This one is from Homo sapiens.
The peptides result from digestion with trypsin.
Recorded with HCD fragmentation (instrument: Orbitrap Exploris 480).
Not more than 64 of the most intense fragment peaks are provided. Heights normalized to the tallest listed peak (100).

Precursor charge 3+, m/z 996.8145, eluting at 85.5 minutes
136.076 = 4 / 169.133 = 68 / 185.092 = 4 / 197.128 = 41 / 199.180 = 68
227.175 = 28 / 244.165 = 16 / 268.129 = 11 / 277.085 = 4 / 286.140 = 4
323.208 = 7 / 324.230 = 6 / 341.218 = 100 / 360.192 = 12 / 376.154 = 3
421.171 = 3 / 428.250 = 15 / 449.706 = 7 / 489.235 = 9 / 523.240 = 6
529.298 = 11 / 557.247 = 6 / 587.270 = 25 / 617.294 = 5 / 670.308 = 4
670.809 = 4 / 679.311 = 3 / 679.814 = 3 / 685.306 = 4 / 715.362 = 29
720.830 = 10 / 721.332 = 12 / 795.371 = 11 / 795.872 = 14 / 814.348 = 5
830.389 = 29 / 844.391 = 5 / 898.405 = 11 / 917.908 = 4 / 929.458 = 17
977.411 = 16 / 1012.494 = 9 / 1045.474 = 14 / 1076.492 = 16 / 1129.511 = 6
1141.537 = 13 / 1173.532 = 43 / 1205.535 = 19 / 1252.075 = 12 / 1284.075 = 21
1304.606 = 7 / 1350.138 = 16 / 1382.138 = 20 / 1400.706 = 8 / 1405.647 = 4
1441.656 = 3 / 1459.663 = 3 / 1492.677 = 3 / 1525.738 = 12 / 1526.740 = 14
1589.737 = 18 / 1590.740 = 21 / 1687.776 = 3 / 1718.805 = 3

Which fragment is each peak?
y2	244.165
y3	341.218
y4	428.250
y5	529.298
y7	715.362
y8	830.389
y9	929.458
y10	1076.492
y11	1205.535
y12	1304.606
y13	1405.647
y14	1492.677
y15	1589.737
y15++	795.371
b2	227.175
b3	324.230
y3-H2O	323.208
y10-CH4SO	1012.494
y11-CH4SO	1141.537
y15-CH4SO	1525.738
a2	199.180
internal PV-CO	169.133
internal PS	185.092
internal PV	197.128
internal PST-H2O	268.129
internal EM[+15.9949]	277.085
internal PST	286.140
internal PVY	360.192
internal VEM[+15.9949]	376.154
internal YEQ	421.171
internal PVYE	489.235
internal PVYEQ	617.294
imm(Y)	136.076
y15++ iso1	795.872
y15-CH4SO iso1	1526.740
y15 iso1	1590.740

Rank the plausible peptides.
ILPVYEQGSHFQPSTVEM[+15.9949]VDGETSPPK
Certainty: very strong, 99%

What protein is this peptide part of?
DNA topoisomerase 3-alpha (TOP3A, Q13472), residues 490 to 516.

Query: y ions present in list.
y2, y3, y4, y5, y7, y8, y9, y10, y11, y12, y13, y14 and y15.

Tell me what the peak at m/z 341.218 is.
The annotation at m/z 341.218 is y3, which stands for the last 3 residues (PPK), charge 1+.